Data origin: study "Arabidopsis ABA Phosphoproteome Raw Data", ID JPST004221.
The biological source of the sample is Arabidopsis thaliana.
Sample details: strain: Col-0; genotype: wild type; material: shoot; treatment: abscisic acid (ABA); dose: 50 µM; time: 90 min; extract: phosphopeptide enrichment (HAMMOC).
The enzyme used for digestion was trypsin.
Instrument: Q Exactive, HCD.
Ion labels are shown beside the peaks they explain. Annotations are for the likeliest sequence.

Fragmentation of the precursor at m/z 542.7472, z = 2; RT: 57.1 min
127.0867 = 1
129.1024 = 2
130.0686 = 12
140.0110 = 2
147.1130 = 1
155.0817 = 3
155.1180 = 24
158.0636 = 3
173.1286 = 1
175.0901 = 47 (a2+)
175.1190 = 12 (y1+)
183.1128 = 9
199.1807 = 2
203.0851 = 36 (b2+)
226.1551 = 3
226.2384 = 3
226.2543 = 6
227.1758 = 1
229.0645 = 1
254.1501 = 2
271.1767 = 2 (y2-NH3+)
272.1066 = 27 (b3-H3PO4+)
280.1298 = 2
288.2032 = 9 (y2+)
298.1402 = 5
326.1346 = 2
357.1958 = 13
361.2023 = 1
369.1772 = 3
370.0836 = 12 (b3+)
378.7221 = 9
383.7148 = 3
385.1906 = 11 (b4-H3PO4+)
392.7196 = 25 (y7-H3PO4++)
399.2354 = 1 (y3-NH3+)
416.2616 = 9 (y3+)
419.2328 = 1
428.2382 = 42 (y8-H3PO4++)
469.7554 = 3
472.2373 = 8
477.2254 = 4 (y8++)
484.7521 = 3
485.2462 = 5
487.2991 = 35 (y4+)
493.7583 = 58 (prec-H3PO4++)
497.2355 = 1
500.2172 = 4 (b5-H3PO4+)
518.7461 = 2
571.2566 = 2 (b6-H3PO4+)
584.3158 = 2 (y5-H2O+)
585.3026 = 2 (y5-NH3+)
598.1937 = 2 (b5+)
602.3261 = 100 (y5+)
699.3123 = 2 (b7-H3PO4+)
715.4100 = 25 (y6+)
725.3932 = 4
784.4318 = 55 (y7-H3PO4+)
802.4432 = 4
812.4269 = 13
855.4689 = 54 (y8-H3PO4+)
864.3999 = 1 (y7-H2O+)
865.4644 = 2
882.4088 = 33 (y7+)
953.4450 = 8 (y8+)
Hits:
1. MAS(+79.97)IDAQLR: 99%
Modifications: phosphorylation on S3
Precursor error: +1.3 ppm
Cleavages seen: 8 of 8
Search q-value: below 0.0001
Precursor neutral mass: 1083.480 Da
Order taken from the database: none